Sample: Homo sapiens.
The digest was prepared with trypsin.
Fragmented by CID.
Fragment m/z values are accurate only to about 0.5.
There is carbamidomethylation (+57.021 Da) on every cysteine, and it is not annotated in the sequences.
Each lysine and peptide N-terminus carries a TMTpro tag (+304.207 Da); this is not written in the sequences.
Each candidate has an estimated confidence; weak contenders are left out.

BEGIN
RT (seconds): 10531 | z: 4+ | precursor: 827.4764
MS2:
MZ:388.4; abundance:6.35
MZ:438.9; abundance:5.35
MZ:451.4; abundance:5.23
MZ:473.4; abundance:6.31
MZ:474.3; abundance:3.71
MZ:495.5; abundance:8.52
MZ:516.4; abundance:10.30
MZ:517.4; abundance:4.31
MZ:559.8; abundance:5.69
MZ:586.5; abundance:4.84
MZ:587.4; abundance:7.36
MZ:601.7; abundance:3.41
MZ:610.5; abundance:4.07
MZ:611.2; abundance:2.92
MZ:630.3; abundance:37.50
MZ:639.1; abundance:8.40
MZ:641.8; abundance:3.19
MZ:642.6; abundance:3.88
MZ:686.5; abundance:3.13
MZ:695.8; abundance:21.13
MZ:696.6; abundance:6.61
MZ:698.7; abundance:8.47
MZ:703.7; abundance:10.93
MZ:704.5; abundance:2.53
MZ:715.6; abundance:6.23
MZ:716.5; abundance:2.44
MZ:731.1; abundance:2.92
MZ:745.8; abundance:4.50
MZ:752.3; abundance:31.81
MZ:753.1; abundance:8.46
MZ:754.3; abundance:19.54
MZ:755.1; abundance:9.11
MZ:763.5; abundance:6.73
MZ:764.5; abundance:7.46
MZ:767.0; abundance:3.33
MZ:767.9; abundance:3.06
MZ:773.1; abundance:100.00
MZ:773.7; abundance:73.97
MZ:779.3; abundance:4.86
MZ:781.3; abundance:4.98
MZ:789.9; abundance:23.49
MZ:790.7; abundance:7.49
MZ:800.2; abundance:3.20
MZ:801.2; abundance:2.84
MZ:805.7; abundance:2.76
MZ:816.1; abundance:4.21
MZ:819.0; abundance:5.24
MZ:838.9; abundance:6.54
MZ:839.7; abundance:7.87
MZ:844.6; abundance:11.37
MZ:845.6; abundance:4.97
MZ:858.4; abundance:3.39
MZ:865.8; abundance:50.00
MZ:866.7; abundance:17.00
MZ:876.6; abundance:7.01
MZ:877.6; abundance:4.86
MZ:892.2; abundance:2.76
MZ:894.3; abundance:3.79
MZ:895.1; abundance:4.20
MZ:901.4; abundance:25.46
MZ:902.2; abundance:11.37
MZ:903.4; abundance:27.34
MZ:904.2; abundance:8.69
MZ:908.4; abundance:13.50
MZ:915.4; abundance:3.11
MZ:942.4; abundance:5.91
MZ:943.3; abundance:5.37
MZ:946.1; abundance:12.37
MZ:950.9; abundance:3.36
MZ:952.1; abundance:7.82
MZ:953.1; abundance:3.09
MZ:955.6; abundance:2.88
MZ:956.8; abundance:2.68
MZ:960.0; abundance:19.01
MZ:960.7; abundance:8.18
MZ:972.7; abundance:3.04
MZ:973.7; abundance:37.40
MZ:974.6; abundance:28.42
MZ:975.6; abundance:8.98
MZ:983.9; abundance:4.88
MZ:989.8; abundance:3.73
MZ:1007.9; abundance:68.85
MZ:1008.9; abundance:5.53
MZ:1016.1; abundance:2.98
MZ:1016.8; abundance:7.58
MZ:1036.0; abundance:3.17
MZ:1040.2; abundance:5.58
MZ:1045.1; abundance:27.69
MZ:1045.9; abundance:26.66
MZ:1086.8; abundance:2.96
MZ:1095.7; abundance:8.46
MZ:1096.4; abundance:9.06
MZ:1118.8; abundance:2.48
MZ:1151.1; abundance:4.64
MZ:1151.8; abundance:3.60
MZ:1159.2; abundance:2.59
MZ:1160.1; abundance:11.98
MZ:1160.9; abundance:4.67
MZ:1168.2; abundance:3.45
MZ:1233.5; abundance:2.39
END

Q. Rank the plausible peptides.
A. TVEELLETGLIQVATKEEELNAIR
Conf.: 0.99

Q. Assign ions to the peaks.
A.
y_18^3+: 773.7
b_13^2+: 865.8
y_8: 973.7
b_11^2+: 752.3
y_8 isotope: 974.6
y_13^2+: 903.4
b_14^2+: 901.4
y_10^2+: 754.3
y_14^2+: 960.0
y_18^2+: 1160.1
y_7: 844.6
y_9^2+: 703.7
b_6^2+: 495.5
b_5: 876.6
b_4: 763.5
y_4: 473.4
y_7 isotope: 845.6
b_5 isotope: 877.6
y_5: 586.5

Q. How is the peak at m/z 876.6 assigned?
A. The m/z 876.6 peak is b_5, meaning the first 5 residues (TVEEL), charge 1+.

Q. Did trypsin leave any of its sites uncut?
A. 1: after K16.